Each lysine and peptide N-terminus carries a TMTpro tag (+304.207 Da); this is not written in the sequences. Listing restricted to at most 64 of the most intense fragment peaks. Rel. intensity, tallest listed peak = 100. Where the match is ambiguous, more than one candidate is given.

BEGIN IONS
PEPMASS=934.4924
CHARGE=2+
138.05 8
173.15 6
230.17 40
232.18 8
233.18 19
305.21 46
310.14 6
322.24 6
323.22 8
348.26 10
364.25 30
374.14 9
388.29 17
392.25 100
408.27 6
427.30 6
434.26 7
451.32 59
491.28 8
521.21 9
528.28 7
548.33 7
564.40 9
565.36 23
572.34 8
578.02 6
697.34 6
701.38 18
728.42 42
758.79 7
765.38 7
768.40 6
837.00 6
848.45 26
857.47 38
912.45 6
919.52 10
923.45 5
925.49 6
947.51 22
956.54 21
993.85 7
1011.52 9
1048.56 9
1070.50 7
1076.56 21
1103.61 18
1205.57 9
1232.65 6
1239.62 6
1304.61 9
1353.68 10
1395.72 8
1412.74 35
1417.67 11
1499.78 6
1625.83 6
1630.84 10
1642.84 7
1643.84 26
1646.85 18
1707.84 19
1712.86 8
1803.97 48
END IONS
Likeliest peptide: SPM[+15.9949]EFVEYNK
Reliability: firm, 99%
Close rivals: none
Molecular formula: C72[13C]14H132N14[15N]4O25S
Calculated monoisotopic mass: 1866.9683 Da
Error: +1.1 ppm
Explained intensity: 58%
Bonds covered: 8 of 9
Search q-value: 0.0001
From protein: 1-phosphatidylinositol 4,5-bisphosphate phosphodiesterase beta-3 (Plcb3, P51432)
Residues: 633-642
Order not shown by the fragments: P2-M3
Identified fragments:
- 305.21: tag ion
- 364.25: a1
- 374.14: internal PM[+15.9949]E
- 392.25: b1
- 451.32: y1
- 521.21: internal PM[+15.9949]EF
- 548.33: y2-NH3
- 565.36: y2
- 572.34: b3-CH4SO
- 701.38: b4-CH4SO
- 728.42: y3
- 765.38: b4
- 848.45: b5-CH4SO
- 857.47: y4
- 912.45: b5
- 925.49: precursor-H2O^2+
- 947.51: b6-CH4SO
- 956.54: y5
- 1011.52: b6
- 1076.56: b7-CH4SO
- 1103.61: y6
- 1232.65: y7
- 1239.62: b8-CH4SO
- 1412.74: y9-CH4SO
- 1417.67: b9

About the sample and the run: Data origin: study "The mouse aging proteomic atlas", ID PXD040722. Taxon: Mus musculus. The sample: strain: C57BL/6J; genotype: wild type; mixed in run: ages 6, 15, 24 and 30 months. Digestion of the proteins employed trypsin. The instrument was Orbitrap Fusion Lumos.